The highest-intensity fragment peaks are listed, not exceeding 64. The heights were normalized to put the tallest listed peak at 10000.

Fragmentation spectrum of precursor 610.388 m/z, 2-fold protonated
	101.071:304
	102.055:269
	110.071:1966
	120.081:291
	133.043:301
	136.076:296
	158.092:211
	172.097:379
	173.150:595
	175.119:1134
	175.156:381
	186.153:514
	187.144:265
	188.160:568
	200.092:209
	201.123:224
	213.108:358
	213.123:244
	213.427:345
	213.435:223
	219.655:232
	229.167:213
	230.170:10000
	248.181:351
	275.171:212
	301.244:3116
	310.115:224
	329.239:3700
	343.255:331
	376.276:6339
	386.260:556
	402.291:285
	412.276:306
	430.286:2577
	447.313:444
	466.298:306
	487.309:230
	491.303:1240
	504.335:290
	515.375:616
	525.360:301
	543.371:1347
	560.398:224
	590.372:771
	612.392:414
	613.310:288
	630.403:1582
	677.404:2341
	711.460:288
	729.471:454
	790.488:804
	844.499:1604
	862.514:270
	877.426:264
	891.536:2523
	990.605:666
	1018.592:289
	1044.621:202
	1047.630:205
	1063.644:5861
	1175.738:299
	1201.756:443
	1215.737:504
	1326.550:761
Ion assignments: y1 +K(tmt) (376.276), y2 +D (491.303), y3 +V (590.372), y4 +S (677.404), y5 +L (790.488), y6 +T (891.536), b1 +(tmt)-V (329.239), b2 +T (430.286), b3 +L (543.371), b4 +S (630.403), b5 +V (729.471), b6 +D (844.499), b2-H2O (412.276), b3-H2O (525.360), b4-H2O (612.392), b5-H2O (711.460), a1 (301.244), a2 (402.291), a3 (515.375), int LS (201.123), whole tag (230.170)
Leading candidate: (tmt)-VTLSVDK(tmt)
Confidence: fair
Not ruled out: (tmt)-VTISVDK(tmt) (speculative)
I/L variants: identical fragment masses.
Neutral mass: 1218.761 Da

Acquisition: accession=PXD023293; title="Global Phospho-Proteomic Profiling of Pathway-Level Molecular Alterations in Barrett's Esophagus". Sample from Homo sapiens. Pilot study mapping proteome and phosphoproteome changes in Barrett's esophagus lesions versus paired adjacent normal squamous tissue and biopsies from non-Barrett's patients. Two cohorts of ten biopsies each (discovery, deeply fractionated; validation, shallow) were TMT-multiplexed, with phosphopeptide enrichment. Sample conditions: material: esophageal biopsy; multiplexed: Barrett's esophagus, paired adjacent normal and non-Barrett's control biopsies. The peptides result from digestion with trypsin. Instrument = Q Exactive HF-X. These are deconvoluted peaks, so an ion of higher charge, the precursor included, can appear at its 1+ m/z.